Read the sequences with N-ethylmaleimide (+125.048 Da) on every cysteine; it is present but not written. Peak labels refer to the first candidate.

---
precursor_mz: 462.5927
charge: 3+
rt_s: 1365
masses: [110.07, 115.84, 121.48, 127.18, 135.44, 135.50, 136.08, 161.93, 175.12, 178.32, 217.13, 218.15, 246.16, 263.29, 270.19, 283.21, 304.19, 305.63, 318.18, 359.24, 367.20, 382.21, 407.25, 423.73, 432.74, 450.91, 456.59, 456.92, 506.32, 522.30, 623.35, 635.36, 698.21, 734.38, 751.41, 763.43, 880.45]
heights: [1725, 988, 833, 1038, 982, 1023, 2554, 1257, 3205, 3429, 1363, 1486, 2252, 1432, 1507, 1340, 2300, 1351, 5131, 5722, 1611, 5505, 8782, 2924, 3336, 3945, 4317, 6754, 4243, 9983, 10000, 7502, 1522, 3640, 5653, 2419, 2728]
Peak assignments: 175.12 -> y1, 246.16 -> y2, 359.24 -> y3, 522.30 -> y4, 623.35 -> y5, 751.41 -> y6, 880.45 -> y7, 270.19 -> b2, 407.25 -> b3, 506.32 -> b4, 635.36 -> b5, 318.18 -> b5 2+, 382.21 -> b6 2+, 432.74 -> b7 2+, 734.38 -> y6-NH3, 367.20 -> y6-H2O 2+, 423.73 -> b7-H2O 2+, 456.59 -> precursor-H2O 3+, 456.92 -> precursor-NH3 3+, 110.07 -> immonium H, 136.08 -> immonium Y
Plausible peptides:
#1 IRHVEQTYIAR 0.99
PTMs: none | Formula: C61H100N20O17 | Theoretical neutral mass: 1384.7575 Da | Intensity explained: 79% | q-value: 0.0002 | From protein: Signal recognition particle subunit SRP68 (FGENESH: predicted gene_6.246, A0A0K3CEU5) | Protein positions: 397-407 | Species: Rhodotorula toruloides | Measured neutral mass: 1384.756 Da

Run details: Species in the dataset: Yarrowia lipolytica and Rhodotorula toruloides. Conditions of this sample: strain: IFO0880; material: cells; method: label-free data-dependent acquisition, Orbitrap Fusion Lumos. enzyme=trypsin. Ions fragmented via HCD.